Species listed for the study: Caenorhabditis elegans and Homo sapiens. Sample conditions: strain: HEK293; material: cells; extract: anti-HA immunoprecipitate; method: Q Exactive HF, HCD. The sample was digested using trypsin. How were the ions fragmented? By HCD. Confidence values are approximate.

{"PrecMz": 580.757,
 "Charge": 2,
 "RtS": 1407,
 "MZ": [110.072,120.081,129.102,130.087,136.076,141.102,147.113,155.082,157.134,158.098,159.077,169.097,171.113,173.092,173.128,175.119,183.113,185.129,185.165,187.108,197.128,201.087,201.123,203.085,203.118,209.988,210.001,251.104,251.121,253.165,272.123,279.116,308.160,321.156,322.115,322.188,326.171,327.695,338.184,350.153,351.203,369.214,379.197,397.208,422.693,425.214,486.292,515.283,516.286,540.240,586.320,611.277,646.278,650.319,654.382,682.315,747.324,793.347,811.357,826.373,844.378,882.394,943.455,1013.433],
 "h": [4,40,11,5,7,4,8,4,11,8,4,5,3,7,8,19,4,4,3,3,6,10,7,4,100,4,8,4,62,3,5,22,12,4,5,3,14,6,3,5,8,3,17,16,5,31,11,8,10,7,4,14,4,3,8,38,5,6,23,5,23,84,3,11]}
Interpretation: FMAEAADSYR
Conf.: confident, 99%
Formula: C50H73N13O17S
Intensity explained: 51%
Bonds covered: 9 of 9
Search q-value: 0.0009
Protein match: Breast cancer anti-estrogen resistance protein 3 (BCAR3, O75815)
Location: 749-758
Neutral mass: 1159.499 Da
Stretches of unproven order: none
Assignments: 175.119 [y1]; 338.184 [y2]; 425.214 [y3]; 540.240 [y4]; 611.277 [y5]; 682.315 [y6]; 811.357 [y7]; 882.394 [y8]; 1013.433 [y9]; 279.116 [b2]; 350.153 [b3]; 321.156 [y2-17]; 793.347 [y7-18]; 251.121 [a2]; 173.092 [int AE-28]; 201.087 [int AE]; 203.085 [int MA]; 251.104 [int SY]; 272.123 [int AEA]; 120.081 [imm. F]; 136.076 [imm. Y]